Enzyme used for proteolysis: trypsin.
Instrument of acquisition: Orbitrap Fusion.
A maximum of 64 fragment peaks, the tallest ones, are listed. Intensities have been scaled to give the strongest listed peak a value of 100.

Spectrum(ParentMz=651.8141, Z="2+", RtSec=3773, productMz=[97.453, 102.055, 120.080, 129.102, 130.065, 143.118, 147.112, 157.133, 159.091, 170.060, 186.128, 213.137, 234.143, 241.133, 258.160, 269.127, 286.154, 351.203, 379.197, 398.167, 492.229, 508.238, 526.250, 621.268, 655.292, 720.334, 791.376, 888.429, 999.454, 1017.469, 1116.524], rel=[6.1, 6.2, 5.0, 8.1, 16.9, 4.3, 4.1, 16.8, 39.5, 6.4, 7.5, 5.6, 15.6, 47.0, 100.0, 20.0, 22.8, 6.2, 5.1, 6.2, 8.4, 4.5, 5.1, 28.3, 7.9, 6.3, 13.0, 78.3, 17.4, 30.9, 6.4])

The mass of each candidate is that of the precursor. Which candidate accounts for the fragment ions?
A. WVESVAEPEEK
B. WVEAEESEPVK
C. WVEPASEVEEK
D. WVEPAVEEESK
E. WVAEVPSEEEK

Choice D, WVEPAVEEESK. The number of matched b and y ions is 5 for A, 5 for B, 7 for C, 10 for D and 5 for E.

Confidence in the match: 99%
What each peak is: 102.06 E immonium; 129.10 y_1-H2O; 147.11 y_1; 159.09 W immonium; 234.14 y_2; 258.16 a_2; 286.15 b_2; 492.23 y_4; 526.25 int PAVEE; 621.27 y_5; 655.29 int PAVEEE; 720.33 y_6; 791.38 y_7; 888.43 y_8; 999.45 y_9-H2O; 1017.47 y_9; 1116.52 y_10